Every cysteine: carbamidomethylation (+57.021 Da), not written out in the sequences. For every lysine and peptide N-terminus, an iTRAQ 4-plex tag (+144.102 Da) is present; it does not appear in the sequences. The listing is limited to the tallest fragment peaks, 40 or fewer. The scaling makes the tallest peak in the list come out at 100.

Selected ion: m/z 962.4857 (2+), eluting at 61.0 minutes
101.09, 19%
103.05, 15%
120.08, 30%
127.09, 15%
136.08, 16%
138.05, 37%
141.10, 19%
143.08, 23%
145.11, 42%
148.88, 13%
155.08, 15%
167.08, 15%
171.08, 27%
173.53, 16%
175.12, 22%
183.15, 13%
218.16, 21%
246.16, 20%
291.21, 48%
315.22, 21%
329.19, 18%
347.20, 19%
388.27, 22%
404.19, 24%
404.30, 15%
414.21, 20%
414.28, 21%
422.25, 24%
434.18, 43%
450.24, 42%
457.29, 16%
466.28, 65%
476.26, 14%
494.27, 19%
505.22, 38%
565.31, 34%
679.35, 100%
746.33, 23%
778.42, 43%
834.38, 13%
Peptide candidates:
- TTFANVVNVCGNQSIR (99%)
Calculated monoisotopic mass: 1922.9754 Da | Precursor mass error: -9.7 ppm | Intensity explained: 43% | Cleavages seen: 8 of 15 | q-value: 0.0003 | Protein: Eosinophil cationic protein (RNASE3, P12724) | Organism: Homo sapiens | Observed mass: 1922.957 Da
Assigned peaks: b5 (679.35), a3 (466.28), b6 (778.42), cleaved tag (145.11), b4 (565.31), immonium F (120.08), y1 (175.12), a1 (218.16), b1 (246.16), b3 (494.27), b2 (347.20), b2-H2O (329.19), b3-H2O (476.26), y7 (834.38)

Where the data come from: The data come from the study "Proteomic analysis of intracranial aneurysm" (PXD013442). Organism of origin: Homo sapiens. Recorded for this sample: material: brain vessel tissue; groups in itraq mix: control and three intracranial aneurysm subgroups (pooled). Peptides were produced with trypsin as the protease. The measurements used LTQ Orbitrap as the mass spectrometer and HCD for fragmentation.